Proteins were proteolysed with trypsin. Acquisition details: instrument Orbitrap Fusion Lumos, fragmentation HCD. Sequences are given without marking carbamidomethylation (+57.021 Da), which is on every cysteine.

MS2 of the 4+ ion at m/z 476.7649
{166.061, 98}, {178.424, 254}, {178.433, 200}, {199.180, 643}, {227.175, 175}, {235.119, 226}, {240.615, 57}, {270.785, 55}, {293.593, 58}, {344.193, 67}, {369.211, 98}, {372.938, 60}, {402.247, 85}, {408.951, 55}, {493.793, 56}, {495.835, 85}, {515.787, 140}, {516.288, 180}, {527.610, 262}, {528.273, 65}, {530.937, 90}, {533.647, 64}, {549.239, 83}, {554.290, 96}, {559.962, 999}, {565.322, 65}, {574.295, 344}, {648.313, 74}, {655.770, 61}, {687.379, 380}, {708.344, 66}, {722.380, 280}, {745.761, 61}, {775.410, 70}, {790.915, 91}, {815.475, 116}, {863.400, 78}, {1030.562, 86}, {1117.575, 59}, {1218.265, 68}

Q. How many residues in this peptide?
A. Residue count: 17.

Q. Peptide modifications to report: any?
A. No reportable modification.

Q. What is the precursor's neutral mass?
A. 1903.030 Da, which is the difference m/z − 1.00728 multiplied by 4.

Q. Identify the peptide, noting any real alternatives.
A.
  LLPHANEVSQKIGDNLR - 0.99

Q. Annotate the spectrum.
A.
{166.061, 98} [n/a], {178.424, 254} [n/a], {178.433, 200} [n/a], {199.180, 643} [a2], {227.175, 175} [b2], {235.119, 226} [internal PH], {240.615, 57} [n/a], {270.785, 55} [n/a], {293.593, 58} [n/a], {344.193, 67} [y6(2+)], {369.211, 98} [n/a], {372.938, 60} [n/a], {402.247, 85} [y3], {408.951, 55} [n/a], {493.793, 56} [n/a], {495.835, 85} [n/a], {515.787, 140} [y9(2+)], {516.288, 180} [y9(2+) 13C], {527.610, 262} [y14(3+)], {528.273, 65} [n/a], {530.937, 90} [n/a], {533.647, 64} [n/a], {549.239, 83} [internal PHANE], {554.290, 96} [n/a], {559.962, 999} [y15(3+)], {565.322, 65} [y10(2+)], {574.295, 344} [y5], {648.313, 74} [internal PHANEV], {655.770, 61} [n/a], {687.379, 380} [y6], {708.344, 66} [n/a], {722.380, 280} [y13(2+)], {745.761, 61} [n/a], {775.410, 70} [b7], {790.915, 91} [y14(2+)], {815.475, 116} [y7], {863.400, 78} [n/a], {1030.562, 86} [y9], {1117.575, 59} [n/a], {1218.265, 68} [n/a]

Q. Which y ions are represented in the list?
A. y3, y5, y6, y7, y9, y10, y13, y14 and y15.

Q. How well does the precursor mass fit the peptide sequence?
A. m/z (calc) = 476.7642; error = +1.5 ppm.

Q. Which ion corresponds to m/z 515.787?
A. The ion at m/z 515.787 is y9(2+), corresponding to the last 9 residues (SQKIGDNLR), charge 2+.